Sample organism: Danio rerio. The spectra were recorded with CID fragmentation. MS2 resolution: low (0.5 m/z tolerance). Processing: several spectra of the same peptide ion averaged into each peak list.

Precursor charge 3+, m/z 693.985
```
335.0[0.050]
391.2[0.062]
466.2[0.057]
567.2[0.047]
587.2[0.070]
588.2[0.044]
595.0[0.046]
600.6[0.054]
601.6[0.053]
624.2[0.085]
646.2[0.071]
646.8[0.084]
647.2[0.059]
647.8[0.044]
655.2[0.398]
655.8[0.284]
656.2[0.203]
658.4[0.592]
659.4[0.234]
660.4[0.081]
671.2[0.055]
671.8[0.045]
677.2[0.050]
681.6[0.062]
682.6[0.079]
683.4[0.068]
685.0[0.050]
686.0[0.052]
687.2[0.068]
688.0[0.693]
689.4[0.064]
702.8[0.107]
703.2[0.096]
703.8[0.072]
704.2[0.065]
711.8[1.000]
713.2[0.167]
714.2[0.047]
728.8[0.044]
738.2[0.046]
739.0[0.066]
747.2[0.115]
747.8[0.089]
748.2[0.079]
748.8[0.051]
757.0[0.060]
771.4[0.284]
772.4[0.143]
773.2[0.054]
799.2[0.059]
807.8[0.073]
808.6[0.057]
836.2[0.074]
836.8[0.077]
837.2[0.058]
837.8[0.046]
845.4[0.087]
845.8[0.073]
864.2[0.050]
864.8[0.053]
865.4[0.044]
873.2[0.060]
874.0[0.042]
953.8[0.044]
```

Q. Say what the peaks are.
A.
m/z 335.0: y2
m/z 466.2: y3
m/z 567.2: y4
m/z 624.2: y5
m/z 655.2: y12 2+
m/z 711.8: y13 2+
m/z 747.2: y14 2+
m/z 845.4: y16 2+
m/z 391.2: b3
m/z 587.2: b5
m/z 658.4: b6
m/z 771.4: b7
m/z 702.8: y13-H2O 2+
m/z 688.0: precursor-H2O 3+
m/z 659.4: b6 13C
m/z 772.4: b7 13C

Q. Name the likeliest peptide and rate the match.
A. YVQPVALPNGC[Carbamidomethyl]AADGTMC[Carbamidomethyl]R [0.99]

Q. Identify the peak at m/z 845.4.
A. You are looking at y16 2+ at m/z 845.4, which corresponds to the last 16 residues (PVALPNGCAADGTMCR), charge 2+.

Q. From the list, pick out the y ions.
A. y2, y3, y4, y5, y12, y13, y14 and y16.